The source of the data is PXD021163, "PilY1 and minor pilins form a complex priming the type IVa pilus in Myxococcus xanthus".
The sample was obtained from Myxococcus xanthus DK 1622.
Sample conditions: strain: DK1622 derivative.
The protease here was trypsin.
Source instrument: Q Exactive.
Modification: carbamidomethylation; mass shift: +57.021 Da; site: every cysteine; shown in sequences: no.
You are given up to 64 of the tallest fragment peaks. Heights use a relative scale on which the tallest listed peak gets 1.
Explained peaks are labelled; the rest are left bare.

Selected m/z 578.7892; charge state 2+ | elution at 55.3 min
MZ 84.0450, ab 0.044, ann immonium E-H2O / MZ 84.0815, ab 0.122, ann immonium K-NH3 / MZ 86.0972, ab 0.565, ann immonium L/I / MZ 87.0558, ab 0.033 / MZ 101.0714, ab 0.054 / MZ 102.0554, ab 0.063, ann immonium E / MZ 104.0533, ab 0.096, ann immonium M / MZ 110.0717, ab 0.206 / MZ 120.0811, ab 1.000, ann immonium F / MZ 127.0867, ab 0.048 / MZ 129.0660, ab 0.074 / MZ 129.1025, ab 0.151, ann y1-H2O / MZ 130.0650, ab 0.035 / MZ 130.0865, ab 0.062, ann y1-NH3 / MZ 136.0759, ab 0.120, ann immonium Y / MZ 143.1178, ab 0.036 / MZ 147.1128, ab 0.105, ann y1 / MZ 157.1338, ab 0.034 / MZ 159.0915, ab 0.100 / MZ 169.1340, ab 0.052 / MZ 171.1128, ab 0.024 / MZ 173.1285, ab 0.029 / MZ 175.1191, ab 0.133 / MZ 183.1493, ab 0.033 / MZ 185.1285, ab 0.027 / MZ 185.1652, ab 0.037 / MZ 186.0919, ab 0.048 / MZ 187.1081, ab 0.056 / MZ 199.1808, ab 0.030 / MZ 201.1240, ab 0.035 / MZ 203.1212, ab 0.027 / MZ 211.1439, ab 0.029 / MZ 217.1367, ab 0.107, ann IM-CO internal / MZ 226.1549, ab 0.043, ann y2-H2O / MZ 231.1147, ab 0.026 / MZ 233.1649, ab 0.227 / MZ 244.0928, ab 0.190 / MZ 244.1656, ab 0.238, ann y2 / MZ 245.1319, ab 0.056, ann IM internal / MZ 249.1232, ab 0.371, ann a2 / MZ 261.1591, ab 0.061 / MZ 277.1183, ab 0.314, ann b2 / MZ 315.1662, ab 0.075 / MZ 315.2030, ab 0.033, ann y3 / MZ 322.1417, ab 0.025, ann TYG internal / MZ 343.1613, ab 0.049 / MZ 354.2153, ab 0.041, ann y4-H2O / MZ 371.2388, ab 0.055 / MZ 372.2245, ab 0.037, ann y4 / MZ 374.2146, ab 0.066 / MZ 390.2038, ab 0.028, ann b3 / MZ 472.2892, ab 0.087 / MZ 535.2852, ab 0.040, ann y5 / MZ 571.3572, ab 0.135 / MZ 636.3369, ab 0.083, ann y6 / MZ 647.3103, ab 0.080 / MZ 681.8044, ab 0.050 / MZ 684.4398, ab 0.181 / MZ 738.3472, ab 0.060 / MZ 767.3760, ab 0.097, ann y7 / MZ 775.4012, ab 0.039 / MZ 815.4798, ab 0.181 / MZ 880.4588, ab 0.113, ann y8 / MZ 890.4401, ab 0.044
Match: FEIMTYGAPK
Certainty: 99%
Elemental formula: C54H81N11O15S
Error: +0.4 ppm
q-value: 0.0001
From protein: Signal peptide peptidase SppA (sppA, Q1D5T3)
Residues: 535-544
Precursor neutral mass: 1155.564 Da
Order not fixed by the main ion series: F1-E2
Further peaks fit a co-eluting peptide: GADVMLVTPVR (2+, m/z 579.32): b2 at 129.0660, y1 at 175.1191, b3 at 244.0928, b4 at 343.1613, y3 at 371.2388, y4 at 472.2892, y5 at 571.3572, y6 at 684.4398, y7 at 815.4798